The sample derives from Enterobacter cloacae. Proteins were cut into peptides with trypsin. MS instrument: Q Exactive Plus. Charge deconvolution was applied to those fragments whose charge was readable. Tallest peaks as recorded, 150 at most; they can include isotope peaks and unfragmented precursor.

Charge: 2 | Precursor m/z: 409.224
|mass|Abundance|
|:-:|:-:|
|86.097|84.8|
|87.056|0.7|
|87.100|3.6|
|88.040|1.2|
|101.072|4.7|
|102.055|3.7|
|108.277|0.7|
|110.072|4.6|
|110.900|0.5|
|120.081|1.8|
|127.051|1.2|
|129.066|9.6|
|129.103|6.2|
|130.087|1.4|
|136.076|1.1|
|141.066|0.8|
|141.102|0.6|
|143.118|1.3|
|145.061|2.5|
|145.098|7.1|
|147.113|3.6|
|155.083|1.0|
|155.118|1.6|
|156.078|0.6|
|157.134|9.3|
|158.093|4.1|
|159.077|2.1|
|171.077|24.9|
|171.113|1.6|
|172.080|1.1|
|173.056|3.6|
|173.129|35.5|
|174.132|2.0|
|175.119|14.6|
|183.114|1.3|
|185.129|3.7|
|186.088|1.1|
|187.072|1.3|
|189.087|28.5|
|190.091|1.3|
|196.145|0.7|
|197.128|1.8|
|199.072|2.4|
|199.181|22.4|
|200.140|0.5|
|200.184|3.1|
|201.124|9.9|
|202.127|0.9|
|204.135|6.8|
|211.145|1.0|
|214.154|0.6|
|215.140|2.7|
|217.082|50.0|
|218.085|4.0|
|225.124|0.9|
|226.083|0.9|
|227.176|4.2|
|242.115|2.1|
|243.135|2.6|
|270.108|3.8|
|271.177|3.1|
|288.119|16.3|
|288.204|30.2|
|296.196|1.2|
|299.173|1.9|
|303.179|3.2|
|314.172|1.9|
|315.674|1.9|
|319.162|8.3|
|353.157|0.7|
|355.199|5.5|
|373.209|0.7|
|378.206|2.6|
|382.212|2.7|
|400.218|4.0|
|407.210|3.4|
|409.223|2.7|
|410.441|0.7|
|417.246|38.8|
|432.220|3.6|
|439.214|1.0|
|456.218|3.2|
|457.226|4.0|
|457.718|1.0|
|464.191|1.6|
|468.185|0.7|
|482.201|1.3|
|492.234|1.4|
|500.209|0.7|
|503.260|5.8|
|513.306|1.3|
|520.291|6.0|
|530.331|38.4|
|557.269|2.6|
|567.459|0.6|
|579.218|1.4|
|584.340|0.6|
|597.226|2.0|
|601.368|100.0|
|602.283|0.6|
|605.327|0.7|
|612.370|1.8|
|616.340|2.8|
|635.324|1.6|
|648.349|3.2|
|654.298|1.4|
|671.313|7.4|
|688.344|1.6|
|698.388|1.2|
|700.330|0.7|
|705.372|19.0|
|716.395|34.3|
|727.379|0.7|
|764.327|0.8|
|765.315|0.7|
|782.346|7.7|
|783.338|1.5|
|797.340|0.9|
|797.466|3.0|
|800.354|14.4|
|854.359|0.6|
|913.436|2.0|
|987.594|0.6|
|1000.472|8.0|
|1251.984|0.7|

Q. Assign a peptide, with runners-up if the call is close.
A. TDAIELR
Estimated probability: 99%
Alternatives: none

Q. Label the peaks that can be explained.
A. 86.097: immonium L/I, 87.100: immonium L/I M+1, 88.040: immonium D, 102.055: immonium E, 157.134: AI-CO internal, 158.093: y1-NH3+, 159.077: DA-CO internal, 175.119: y1+, 185.129: AI internal, 187.072: DA internal, 189.087: a2+, 190.091: a2+ M+1, 199.072: b2-H2O+, 215.140: IE-CO internal, 217.082: b2+, 218.085: b2+ M+1, 225.124: IE-H2O internal, 243.135: IE internal, 270.108: b3-H2O+, 271.177: y2-NH3+, 288.119: b3+, 288.204: y2+, 314.172: AIE internal, 400.218: p-H2O++, 409.223: p++, 417.246: y3+, 513.306: y4-NH3+, 530.331: y4+, 584.340: y5-NH3+, 601.368: y5+, 698.388: y6-H2O+, 716.395: y6+

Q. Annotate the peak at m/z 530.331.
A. The identity of the m/z 530.331 peak is y4+: the last 4 residues (IELR), charge 1+.